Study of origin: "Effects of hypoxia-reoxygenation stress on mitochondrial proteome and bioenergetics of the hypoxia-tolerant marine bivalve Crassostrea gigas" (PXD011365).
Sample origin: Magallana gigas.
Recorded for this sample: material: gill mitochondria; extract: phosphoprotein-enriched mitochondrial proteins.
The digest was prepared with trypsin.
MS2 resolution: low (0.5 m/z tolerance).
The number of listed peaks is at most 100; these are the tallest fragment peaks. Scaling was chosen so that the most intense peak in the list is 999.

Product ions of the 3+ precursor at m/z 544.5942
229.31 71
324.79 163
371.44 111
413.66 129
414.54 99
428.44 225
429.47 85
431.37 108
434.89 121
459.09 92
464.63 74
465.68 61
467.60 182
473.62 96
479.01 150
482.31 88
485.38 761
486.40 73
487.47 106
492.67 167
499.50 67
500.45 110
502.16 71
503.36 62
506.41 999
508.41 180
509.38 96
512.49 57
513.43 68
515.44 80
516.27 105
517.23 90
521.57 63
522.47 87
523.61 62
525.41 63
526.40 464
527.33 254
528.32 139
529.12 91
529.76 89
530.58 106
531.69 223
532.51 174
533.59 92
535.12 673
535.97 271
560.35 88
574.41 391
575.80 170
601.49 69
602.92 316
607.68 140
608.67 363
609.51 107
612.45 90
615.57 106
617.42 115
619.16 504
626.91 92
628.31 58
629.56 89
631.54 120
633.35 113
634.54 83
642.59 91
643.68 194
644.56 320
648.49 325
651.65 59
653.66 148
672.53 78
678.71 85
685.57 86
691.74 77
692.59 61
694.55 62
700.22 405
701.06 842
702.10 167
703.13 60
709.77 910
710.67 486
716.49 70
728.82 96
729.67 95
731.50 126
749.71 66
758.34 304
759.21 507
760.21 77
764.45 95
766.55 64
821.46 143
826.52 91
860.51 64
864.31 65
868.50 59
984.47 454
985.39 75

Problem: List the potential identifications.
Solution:
#1 VAMEWFGYYGGPVR (confidence 0.99)

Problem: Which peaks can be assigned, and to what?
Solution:
* 371.44 = y_3
* 428.44 = y_4
* 429.47 = y_4 iso1
* 431.37 = b_4
* 434.89 = y_8++
* 485.38 = y_5
* 486.40 = y_5 iso1
* 508.41 = y_9++
* 574.41 = b_9++
* 601.49 = y_10++
* 602.92 = b_10++
* 617.42 = b_5
* 648.49 = y_6
* 731.50 = y_12++
* 764.45 = b_6
* 821.46 = b_7
* 868.50 = y_8
* 984.47 = b_8
* 985.39 = b_8 iso1

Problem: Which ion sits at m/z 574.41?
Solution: m/z 574.41 is assigned as b_9++, that is, the first 9 residues (VAMEWFGYY), charge 2+.

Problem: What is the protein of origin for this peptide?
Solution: 4-hydroxy-2-oxoglutarate aldolase, mitochondrial (A0A8W8J396), residues 301 to 314 (not unique: other genes encoding it, 1).

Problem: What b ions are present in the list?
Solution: b4, b5, b6, b7, b8, b9 and b10.

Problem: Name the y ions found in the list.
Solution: y3, y4, y5, y6, y8, y9, y10 and y12.